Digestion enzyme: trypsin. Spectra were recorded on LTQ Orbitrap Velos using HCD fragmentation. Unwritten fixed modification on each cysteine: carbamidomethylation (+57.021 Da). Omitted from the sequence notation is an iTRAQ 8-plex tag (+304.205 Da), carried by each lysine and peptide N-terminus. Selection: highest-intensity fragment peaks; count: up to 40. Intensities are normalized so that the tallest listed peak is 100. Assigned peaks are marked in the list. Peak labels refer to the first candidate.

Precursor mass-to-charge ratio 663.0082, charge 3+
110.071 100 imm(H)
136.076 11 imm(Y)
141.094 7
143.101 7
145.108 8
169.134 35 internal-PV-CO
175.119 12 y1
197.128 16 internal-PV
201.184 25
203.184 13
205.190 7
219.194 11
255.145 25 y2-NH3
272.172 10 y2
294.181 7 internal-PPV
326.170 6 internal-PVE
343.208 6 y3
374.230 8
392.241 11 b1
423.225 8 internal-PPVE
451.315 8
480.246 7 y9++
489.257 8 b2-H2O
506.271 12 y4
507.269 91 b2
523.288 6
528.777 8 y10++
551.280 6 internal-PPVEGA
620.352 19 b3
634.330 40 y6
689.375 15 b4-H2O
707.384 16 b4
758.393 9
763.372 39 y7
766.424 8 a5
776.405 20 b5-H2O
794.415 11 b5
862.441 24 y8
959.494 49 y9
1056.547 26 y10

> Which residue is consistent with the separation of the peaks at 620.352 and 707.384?
Gap of 87.032 observed, consistent with residue mass 87.032 for serine (S).

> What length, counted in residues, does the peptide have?
The peptide is 16 residues long.

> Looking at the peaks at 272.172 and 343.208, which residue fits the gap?
The peaks are 71.036 apart, matching alanine (A) with residue mass 71.037.

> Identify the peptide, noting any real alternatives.
SDISSHPPVEGAYAPR
Confidence in the match: very high, 99%

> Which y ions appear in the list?
y1, y2, y3, y4, y6, y7, y8, y9 and y10.